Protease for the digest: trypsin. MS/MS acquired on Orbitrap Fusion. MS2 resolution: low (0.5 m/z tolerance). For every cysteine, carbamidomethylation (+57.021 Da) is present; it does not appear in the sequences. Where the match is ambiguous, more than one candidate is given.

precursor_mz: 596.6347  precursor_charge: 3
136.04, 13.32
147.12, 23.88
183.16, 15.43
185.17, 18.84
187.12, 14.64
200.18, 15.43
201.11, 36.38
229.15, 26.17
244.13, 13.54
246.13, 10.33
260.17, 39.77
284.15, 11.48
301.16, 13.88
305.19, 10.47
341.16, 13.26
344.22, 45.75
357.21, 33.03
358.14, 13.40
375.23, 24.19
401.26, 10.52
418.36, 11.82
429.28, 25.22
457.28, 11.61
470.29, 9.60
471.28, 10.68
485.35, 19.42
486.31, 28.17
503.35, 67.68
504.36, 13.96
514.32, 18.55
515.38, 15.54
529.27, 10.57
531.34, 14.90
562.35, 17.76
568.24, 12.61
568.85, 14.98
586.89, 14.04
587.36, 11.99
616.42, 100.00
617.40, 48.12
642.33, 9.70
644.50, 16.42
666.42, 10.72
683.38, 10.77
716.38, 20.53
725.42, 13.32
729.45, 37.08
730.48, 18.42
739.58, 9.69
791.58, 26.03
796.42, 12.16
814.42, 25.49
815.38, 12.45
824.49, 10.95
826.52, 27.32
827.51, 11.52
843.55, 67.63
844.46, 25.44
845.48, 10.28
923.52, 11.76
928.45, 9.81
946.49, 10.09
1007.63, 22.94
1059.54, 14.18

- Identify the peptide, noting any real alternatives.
  LDDIGQDGMNLIQDIK (99%)

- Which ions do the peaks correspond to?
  [(147.12, "y1+"), (260.17, "y2+"), (375.23, "y3+"), (503.35, "y4+"), (616.42, "y5+"), (729.45, "y6+"), (843.55, "y7+"), (666.42, "y12++"), (229.15, "b2+"), (344.22, "b3+"), (457.28, "b4+"), (514.32, "b5+"), (642.33, "b6+"), (814.42, "b8+"), (1059.54, "b10+"), (586.89, "b11++"), (485.35, "y4-H2O+"), (826.52, "y7-NH3+"), (796.42, "b8-H2O+"), (201.11, "a2+"), (429.28, "a4+"), (486.31, "y4-NH3+ or a5+"), (504.36, "y4+ M+1"), (617.40, "y5+ M+1"), (730.48, "y6+ M+1"), (815.38, "b8+ M+1"), (827.51, "y7-NH3+ M+1"), (844.46, "y7+ M+1")]

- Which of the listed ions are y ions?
  y1, y2, y3, y4, y5, y6, y7 and y12.

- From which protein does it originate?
  Probable transaldolase (tal, A9A413), residues 133 to 148.

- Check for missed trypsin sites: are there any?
  Count: 0.

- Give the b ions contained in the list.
  b2, b3, b4, b5, b6, b8, b10 and b11.